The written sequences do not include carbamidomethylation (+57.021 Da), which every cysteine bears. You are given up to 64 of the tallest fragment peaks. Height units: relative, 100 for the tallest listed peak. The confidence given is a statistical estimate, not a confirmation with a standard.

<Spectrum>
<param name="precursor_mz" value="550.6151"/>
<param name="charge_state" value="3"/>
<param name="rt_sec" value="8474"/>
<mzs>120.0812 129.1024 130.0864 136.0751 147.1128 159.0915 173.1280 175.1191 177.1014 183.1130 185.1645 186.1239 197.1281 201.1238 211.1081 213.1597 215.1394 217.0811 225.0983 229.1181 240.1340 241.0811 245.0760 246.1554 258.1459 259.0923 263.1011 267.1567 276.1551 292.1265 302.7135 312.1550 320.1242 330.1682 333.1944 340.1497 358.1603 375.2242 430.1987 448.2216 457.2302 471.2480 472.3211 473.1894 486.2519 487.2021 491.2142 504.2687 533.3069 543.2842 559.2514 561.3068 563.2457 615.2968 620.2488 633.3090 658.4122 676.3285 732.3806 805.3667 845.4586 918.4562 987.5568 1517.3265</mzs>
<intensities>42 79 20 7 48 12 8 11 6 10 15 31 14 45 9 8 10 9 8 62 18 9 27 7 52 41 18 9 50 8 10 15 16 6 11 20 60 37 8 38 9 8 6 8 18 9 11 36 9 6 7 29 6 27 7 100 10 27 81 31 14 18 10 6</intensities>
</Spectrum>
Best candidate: GKFDIDELVEEVEK, almost certain
Mods: none | Formula: C73H116N16O27 | Theoretical neutral mass: 1648.8196 Da | Error: +2.4 ppm | Intensity explained: 83% | Bond coverage: 12 of 13 | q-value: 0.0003 | Taxon: Caenorhabditis elegans | Neutral mass: 1648.823 Da | Residues the ladder does not order: G1-K2
Peak annotations: immonium F (120.0812); y1-H2O (129.1024); y1-NH3 (130.0864); y1 (147.1128); internal LV-CO (185.1645); b2 (186.1239); internal DI-CO (201.1238); internal LV (213.1597); internal DE-CO (217.0811); internal DI (229.1181); internal EE-H2O (241.0811); internal DE (245.0760); y2-H2O (258.1459); internal EE (259.0923); internal FD (263.1011); y2 (276.1551); b3 (333.1944); internal IDE-H2O (340.1497); internal IDE (358.1603); y3 (375.2242); b4 (448.2216); internal DELV (457.2302); internal IDEL (471.2480); internal DIDE (473.1894); y4-H2O (486.2519); internal EEVE (487.2021); internal FDID (491.2142); y4 (504.2687); a5 (533.3069); b5-H2O (543.2842); b5 (561.3068); y5-H2O (615.2968); y5 (633.3090); b6 (676.3285); y6 (732.3806); b7 (805.3667); y7 (845.4586); b8 (918.4562)

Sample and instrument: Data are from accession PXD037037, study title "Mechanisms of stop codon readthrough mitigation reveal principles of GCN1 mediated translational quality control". The study's record names Caenorhabditis elegans and Homo sapiens. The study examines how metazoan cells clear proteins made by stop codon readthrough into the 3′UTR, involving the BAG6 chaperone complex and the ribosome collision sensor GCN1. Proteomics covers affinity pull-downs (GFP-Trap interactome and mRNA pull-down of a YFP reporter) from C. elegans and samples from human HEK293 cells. The digestion used trypsin. The instrument was Q Exactive HF, and the fragmentation method was HCD.